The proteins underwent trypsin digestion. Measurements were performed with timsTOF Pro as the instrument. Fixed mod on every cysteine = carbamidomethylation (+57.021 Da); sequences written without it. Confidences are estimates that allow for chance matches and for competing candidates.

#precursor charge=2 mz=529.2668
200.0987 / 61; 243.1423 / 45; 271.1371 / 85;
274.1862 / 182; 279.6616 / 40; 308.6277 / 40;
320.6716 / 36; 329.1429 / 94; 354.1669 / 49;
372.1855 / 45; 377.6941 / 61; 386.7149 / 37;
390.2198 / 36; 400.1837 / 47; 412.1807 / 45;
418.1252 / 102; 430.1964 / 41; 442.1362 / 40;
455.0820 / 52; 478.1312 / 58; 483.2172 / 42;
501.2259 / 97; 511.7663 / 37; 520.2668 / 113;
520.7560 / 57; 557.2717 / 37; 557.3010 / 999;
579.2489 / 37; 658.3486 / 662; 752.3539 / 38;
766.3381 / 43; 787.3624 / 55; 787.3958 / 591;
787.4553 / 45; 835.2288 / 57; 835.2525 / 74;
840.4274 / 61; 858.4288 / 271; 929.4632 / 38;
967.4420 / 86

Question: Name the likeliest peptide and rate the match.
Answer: AGAAETPADVR
Match confidence: firm, 99%

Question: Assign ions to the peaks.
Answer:
y5: 557.3010
y6: 658.3486
y7: 787.3958
y8: 858.4288
y2: 274.1862
b6: 501.2259
int(GAAE): 329.1429
b4: 271.1371
precursor-NH3++: 520.7560
b5: 400.1837
a4: 243.1423
y3-NH3: 372.1855
b9-H2O: 766.3381
b6-H2O: 483.2172
y9: 929.4632
y6-H2O++: 320.6716

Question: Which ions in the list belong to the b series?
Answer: b4, b5 and b6.

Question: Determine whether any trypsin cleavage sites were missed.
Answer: Missed sites: 0.

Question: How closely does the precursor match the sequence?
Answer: Calculated m/z: 529.2673; error: -0.9 ppm.

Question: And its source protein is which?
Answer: Histidinol dehydrogenase (hisD, Q9A5V1), residues 74 to 84.